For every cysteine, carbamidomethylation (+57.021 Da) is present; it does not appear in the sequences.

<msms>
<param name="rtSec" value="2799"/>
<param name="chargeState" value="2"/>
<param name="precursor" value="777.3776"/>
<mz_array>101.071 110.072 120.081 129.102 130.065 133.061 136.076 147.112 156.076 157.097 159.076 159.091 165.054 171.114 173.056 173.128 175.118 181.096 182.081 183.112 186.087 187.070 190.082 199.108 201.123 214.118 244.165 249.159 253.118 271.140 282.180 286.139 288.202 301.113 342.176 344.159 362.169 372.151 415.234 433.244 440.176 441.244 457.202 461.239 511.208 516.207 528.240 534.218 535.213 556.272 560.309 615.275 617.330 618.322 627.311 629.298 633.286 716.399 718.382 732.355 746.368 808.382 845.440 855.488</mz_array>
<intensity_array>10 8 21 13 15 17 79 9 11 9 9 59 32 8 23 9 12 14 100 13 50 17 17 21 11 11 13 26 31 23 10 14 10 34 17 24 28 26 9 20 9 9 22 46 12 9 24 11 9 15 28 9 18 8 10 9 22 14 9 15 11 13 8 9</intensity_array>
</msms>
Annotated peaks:
136.076,immonium Y
173.056,b2
182.081,y1
253.118,y2
271.140,internal GVN
286.139,b3
301.113,internal NAD
342.176,internal GVNA
344.159,internal PTY-H2O
362.169,internal PTY
372.151,internal NADA
461.239,internal PTYV
535.213,y5-H2O
560.309,internal PTYVV
617.330,internal PTYVVG
629.298,b6-H2O
746.368,b7
808.382,y8
845.440,b8
Ranking:
1. GDIPTYVVGVNADAY, probability 85%
Modifications: none
Molecular formula: C70H104N16O24
Monoisotopic mass: 1552.7409 Da
Mass error: -0.2 ppm
Explained intensity: 44%
Backbone bonds with an ion: 6 of 14
Precursor neutral mass: 1552.741 Da
Residues whose order the peaks leave open: G1-D2, P4-V7, G9-D13

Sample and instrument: Organism of origin: Arabidopsis thaliana. Sample details: material: anthers; time: flower stage 12-15; genotype: QQS overexpression (35S:QQS-GFP); extract: anti-GFP immunoprecipitation. The enzyme used for digestion was trypsin. Instrument: LTQ; fragmentation: HCD.